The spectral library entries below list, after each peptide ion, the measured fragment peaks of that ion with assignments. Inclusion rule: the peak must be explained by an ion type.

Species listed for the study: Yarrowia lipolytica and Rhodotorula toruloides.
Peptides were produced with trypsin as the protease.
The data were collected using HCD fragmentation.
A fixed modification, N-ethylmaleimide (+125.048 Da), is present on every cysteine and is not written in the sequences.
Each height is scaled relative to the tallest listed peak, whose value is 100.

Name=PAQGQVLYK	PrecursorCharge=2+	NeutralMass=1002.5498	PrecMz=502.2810
ProductMz	Relative intensity	label
129.102	14.4	y1-H2O+
130.086	9.1	y1-NH3+
136.075	11.3	imm(Y)
141.102	48.7	a2+
147.112	23.6	y1+
169.097	53.0	b2+
186.086	2.4	int(QG)
200.103	3.0	int(AQ)
269.160	3.8	a3+
277.155	1.8	int(LY)
285.155	6.0	int(GQV)
292.165	2.5	y2-H2O+
293.149	1.0	y2-NH3+
297.156	28.9	b3+
310.176	28.8	y2+
314.146	2.2	int(QGQ)
354.177	2.5	b4+
398.241	3.4	int(GQVL)
413.215	2.3	int(QGQV)
418.237	6.5	y7++
423.260	17.2	y3+
445.240	1.7	y8-NH3++
453.756	4.0	y8++
482.236	9.1	b5+
493.274	2.8	p-H2O++
493.769	25.3	p-NH3++
522.327	9.2	y4+
553.311	2.9	a6+
564.278	2.3	b6-NH3+
581.304	18.3	b6+
650.383	4.7	y5+
666.389	3.1	a7+
676.376	1.4	b7-H2O+
677.362	4.5	b7-NH3+
694.386	18.1	b7+
707.407	62.3	y6+
818.438	33.1	y7-NH3+
829.451	2.7	a8+
835.465	88.2	y7+
857.450	6.7	b8+
889.471	4.5	y8-NH3+
906.501	100.0	y8+
ID confidence: very high, 99%

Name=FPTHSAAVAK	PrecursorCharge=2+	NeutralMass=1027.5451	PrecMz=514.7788
ProductMz	Relative intensity	label
110.070	10.8	imm(H)
120.080	27.9	imm(F)
129.101	23.7	y1-H2O+
130.085	13.3	y1-NH3+
147.112	27.7	y1+
200.138	4.5	y2-H2O+
201.123	6.7	y2-NH3+
217.132	23.4	a2+
218.148	27.9	y2+
245.128	17.4	b2+
317.219	5.1	y3+
329.180	8.6	int(SAAV)
342.194	19.7	y7++
346.180	5.0	b3+
383.712	27.8	y8-H2O++
392.716	39.8	y8++
432.243	4.3	y9-H2O++
441.244	100.0	y9++
459.291	6.2	y5+
483.233	4.8	b4+
505.773	35.7	p-H2O++
546.324	25.4	y6+
683.384	24.0	y7+
784.426	67.5	y8+
811.411	20.4	b8+
881.477	10.7	y9+
882.451	14.6	b9+
ID confidence: very high, 99%

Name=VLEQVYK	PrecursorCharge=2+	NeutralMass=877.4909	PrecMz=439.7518
ProductMz	Relative intensity	label
129.101	10.2	y1-H2O+
130.085	6.3	y1-NH3+
136.075	5.0	imm(Y)
147.112	13.8	y1+
185.164	76.1	a2+
213.159	23.9	b2+
215.137	2.4	int(LE-CO)
240.096	5.8	int(EQ-H2O)
243.134	4.4	int(LE)
258.107	14.2	int(EQ)
292.164	4.0	y2-H2O+
310.175	26.3	y2+
339.166	8.5	int(EQV-H2O)
357.176	10.6	int(EQV)
371.191	11.2	int(LEQ)
381.211	2.9	y6-H2O++
390.222	3.6	y6++
409.243	14.4	y3+
452.247	2.6	b4-H2O+
470.261	8.6	b4+
520.274	3.9	y4-NH3+
537.303	13.8	y4+
648.333	16.7	y5-H2O+
666.345	100.0	y5+
779.429	74.3	y6+
ID confidence: very high, 98%